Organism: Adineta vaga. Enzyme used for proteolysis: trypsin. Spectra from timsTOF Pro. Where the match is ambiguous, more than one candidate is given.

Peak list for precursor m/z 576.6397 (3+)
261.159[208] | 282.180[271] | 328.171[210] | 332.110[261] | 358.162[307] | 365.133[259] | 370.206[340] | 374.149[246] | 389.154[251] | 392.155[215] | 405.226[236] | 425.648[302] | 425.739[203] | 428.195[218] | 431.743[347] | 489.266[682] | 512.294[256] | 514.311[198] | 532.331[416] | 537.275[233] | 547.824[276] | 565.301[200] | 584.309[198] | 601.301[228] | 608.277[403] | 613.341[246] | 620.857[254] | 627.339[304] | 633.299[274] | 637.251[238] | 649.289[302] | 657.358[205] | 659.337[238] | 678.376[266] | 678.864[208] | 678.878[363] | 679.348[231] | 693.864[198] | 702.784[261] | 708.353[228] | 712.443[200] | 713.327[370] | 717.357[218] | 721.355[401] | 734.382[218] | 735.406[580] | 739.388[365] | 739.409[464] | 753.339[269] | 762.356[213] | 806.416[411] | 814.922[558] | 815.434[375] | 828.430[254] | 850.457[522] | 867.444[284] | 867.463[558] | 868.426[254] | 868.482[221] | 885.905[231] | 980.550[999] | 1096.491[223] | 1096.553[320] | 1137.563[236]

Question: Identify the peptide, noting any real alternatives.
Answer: VC(cam)IDFLLQHINDIK
Match confidence: highly likely, 90%

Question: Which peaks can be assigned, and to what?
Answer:
489.266 → y4
739.409 → y6
370.206 → y6++
867.463 → y7
980.550 → y8
620.857 → y10++
678.376 → y11++
814.922 → y13++
850.457 → y7-NH3
806.416 → y13-NH3++
678.878 → y11++ iso1

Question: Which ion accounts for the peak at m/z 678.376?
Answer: m/z 678.376 is labelled y11++, which refers to the last 11 residues (DFLLQHINDIK), charge 2+.